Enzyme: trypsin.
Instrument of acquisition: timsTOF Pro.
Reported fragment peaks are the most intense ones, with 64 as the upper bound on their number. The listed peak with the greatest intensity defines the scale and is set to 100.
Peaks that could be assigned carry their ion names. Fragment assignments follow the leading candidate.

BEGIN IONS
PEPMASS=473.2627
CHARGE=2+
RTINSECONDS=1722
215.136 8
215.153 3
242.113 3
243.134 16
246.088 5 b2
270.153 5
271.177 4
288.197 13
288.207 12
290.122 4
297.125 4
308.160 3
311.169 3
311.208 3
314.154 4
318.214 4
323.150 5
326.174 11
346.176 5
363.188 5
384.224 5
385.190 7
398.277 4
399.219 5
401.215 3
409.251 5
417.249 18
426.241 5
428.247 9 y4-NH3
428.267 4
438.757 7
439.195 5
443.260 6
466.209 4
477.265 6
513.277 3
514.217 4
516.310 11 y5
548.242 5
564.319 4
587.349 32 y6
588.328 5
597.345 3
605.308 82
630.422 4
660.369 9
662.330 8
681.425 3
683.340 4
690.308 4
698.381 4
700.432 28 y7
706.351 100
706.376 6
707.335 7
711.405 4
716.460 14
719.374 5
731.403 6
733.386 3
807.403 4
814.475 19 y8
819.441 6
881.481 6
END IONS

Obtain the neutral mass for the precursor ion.
The calculation (m/z − 1.00728) × 2 returns 944.511 Da.

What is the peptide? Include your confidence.
* MNLAAQLGK - 0.99

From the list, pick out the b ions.
b2.

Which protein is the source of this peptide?
Toxin ParE3 (parE3, Q9A4S4), residues 90 to 98.

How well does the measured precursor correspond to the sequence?
The deviation from the calculated m/z of 473.2629 is -0.5 ppm.

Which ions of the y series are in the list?
y5, y6, y7 and y8.